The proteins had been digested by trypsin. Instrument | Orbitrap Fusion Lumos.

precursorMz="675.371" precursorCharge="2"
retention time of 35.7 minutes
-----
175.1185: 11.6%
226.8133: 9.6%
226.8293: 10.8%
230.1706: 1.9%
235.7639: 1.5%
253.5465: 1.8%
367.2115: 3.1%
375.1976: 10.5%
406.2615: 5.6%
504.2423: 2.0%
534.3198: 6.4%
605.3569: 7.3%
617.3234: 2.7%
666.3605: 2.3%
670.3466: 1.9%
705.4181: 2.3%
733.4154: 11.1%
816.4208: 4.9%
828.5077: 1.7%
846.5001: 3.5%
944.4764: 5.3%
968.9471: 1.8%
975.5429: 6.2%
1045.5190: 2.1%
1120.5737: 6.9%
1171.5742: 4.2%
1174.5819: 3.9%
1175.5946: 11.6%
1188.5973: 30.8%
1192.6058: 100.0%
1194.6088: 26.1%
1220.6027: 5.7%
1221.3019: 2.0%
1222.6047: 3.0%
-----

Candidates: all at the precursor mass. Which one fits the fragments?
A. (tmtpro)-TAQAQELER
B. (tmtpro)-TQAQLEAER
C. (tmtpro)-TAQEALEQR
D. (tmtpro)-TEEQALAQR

(tmtpro)-TQAQLEAER (B). Matched b and y ion counts: 4 for A, 12 for B, 4 for C and 3 for D.

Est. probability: 99%
Peak annotations: 175.1185 is y1, 375.1976 is y3, 406.2615 is b1, 504.2423 is y4, 534.3198 is b2, 605.3569 is b3, 617.3234 is y5, 666.3605 is p-H2O 2+, 705.4181 is a4, 733.4154 is b4, 816.4208 is y7, 846.5001 is b5, 944.4764 is y8, 975.5429 is b6